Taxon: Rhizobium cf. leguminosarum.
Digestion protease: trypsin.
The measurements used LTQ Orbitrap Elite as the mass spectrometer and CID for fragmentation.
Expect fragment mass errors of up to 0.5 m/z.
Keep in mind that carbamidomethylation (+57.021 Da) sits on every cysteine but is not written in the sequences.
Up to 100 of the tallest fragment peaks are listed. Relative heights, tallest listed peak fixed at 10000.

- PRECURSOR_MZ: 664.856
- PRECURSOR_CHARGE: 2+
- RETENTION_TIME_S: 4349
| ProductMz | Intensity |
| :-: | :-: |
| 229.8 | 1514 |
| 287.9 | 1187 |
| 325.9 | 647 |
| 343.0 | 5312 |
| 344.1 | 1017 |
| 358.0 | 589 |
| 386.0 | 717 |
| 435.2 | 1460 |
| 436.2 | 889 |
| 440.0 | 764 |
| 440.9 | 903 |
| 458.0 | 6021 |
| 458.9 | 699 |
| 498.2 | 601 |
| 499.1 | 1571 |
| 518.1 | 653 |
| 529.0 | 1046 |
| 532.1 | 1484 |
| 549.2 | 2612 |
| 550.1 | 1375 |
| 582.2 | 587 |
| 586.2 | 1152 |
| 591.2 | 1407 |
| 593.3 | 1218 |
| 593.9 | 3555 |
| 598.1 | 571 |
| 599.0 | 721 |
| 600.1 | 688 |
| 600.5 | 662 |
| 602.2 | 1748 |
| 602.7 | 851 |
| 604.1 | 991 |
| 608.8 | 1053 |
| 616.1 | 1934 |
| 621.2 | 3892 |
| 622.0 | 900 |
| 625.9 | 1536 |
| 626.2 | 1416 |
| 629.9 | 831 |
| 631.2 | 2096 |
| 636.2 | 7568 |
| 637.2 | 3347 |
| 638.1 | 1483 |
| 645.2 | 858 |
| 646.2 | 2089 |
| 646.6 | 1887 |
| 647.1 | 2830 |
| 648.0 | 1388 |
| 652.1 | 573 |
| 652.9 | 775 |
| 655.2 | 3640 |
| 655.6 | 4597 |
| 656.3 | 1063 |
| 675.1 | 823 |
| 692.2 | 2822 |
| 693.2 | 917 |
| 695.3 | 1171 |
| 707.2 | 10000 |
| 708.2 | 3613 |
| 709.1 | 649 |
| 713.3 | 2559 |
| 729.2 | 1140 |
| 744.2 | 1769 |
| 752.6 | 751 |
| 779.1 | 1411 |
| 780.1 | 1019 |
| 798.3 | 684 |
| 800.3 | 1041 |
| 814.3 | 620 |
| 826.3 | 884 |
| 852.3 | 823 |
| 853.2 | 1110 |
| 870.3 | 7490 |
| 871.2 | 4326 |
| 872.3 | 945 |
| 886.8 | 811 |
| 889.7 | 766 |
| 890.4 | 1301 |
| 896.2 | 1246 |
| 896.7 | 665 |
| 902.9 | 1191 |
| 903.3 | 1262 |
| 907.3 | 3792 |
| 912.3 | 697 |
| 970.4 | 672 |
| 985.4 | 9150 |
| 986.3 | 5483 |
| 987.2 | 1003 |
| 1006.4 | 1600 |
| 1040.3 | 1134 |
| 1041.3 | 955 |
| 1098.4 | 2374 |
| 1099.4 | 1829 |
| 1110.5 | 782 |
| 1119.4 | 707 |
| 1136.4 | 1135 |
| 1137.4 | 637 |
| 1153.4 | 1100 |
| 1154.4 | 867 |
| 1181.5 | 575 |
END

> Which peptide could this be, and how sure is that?
1. AGGTVTLLSAPAAAE	0.95

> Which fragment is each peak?
358.0 a5; 386.0 b5; 440.0 y5-H2O; 458.0 y5; 458.9 y5 M+1; 529.0 y6; 582.2 b7-H2O; 598.1 y7-H2O; 616.1 y7; 655.6 precursor-H2O++; 695.3 b8-H2O; 713.3 b8; 729.2 y8; 800.3 b9; 1110.5 b13; 1181.5 b14

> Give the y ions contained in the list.
y5, y6, y7 and y8.